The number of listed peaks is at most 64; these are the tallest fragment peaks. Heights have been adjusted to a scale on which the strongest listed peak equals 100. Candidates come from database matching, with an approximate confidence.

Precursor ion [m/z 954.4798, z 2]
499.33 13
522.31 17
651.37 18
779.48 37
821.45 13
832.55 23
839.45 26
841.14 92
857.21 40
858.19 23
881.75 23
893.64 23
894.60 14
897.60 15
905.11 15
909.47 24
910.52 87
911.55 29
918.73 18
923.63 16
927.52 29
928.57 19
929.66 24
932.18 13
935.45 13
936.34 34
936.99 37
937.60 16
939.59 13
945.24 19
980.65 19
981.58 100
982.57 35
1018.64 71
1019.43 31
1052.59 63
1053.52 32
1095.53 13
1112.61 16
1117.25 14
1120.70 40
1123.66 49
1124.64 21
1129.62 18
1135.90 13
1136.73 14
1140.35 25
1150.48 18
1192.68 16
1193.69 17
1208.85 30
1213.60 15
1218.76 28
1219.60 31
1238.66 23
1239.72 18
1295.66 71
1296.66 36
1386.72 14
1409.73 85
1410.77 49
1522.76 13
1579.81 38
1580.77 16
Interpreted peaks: 499.33 is b5, 522.31 is y4, 651.37 is y5, 779.48 is y6, 839.45 is b9-NH3, 841.14 is y16++, 897.60 is y17++, 909.47 is b10-H2O, 910.52 is y7, 911.55 is y7 iso1, 927.52 is b10, 928.57 is b10 iso1, 981.58 is y8, 982.57 is y8 iso1, 1052.59 is y9, 1053.52 is y9 iso1, 1112.61 is b12-NH3, 1123.66 is y10, 1124.64 is y10 iso1, 1129.62 is b12, 1238.66 is y11, 1239.72 is y11 iso1, 1295.66 is y12, 1296.66 is y12 iso1, 1386.72 is b14, 1409.73 is y13, 1410.77 is y13 iso1, 1522.76 is y14, 1579.81 is y15, 1580.77 is y15 iso1
Best match: NLTGLNGDAAAMQEYVIK (prob. 0.99)
PTMs: none | Matched intensity: 59% | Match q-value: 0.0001 | Protein match: Uncharacterized protein (CHLRE_17g701700v5, A8IQB8) | Location: 348-365 | Order taken from the database: Y15-K18

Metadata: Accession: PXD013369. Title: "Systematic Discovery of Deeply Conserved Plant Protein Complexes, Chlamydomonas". Sampled organism(s): Chlamydomonas reinhardtii. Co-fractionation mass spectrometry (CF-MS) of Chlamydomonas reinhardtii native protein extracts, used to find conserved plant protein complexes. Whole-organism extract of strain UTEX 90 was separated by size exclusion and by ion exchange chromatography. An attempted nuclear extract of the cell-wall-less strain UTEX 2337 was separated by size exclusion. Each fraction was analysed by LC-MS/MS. Native lysis (liquid N2 grinding, freeze-thaw, NP40 buffer, sonication) or CelLytic PN nuclear extraction; SEC (BioSep-SEC-s4000) or mixed-bed ion exchange (PolyWAX-PolyWAX-PolyCAT); trypsin digestion (SP3 or in solution); C18 desalting; 75 min topspeed CID LC-MS/MS on Orbitrap Fusion or Fusion Lumos. Conditions of this sample: run type: fraction series; material: whole cells; fraction: 50. Digested with trypsin. Peptide fragmentation: CID. Fragments were measured at unit resolution, so match them within 0.5 m/z.